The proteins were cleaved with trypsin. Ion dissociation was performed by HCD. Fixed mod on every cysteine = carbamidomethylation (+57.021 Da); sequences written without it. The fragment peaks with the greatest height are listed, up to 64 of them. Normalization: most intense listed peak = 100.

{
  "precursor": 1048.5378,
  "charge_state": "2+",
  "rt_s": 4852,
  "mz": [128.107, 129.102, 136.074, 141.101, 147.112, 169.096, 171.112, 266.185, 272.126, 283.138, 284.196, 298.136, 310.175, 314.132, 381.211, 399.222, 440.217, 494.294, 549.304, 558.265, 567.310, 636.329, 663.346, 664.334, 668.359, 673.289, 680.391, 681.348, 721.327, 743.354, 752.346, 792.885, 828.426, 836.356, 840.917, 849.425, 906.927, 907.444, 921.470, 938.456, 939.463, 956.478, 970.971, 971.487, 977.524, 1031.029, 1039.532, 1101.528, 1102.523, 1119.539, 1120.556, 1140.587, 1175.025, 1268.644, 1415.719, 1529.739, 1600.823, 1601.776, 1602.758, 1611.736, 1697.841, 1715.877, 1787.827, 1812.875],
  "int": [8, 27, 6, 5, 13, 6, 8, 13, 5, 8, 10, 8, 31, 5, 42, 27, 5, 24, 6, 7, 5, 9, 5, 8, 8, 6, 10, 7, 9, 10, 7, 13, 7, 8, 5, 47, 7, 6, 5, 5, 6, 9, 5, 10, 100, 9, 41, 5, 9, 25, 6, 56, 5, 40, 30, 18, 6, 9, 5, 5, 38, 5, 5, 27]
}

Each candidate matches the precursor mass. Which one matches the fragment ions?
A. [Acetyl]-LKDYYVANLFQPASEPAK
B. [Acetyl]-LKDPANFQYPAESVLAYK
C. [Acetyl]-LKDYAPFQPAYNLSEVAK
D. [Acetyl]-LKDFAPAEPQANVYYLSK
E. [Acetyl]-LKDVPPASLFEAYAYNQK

Answer: B
b and y ions matched to peaks: 7 for A, 24 for B, 7 for C, 7 for D and 7 for E.

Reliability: almost certain, 99%
Fragment assignments: 977.524 is y9, 1140.587 is y10, 849.425 is y15++, 381.211 is y3, 1039.532 is prec-H2O++, 1268.644 is y11, 1697.841 is y15, 310.175 is y2, 1415.719 is y12, 1812.875 is y16, 399.222 is b3, 129.102 is y1-H2O, 1119.539 is b9, 494.294 is y4, 1529.739 is y13, 266.185 is b2-H2O, 792.885 is b14-H2O++, 147.112 is y1, 680.391 is y6, 743.354 is b13-H2O++, 284.196 is b2, 956.478 is b8, 721.327 is int. PANFQY, 1102.523 is b9-NH3, 128.107 is a1, 664.334 is b6-NH3, 283.138 is int. PAN, 298.136 is int. PAE, 558.265 is int. PANFQ, 906.927 is y16++, 681.348 is b6, 828.426 is b7, 752.346 is b13++, 169.096 is int. PA, 136.074 is imm(Y), 939.463 is b8-NH3, 549.304 is b5-H2O, 970.971 is y17++, 1715.877 is b15, 938.456 is b8-H2O, 567.310 is b5, 663.346 is b6-H2O, 840.917 is y15-NH3++, 1101.528 is b9-H2O, 141.101 is int. PA-CO, 1602.758 is b14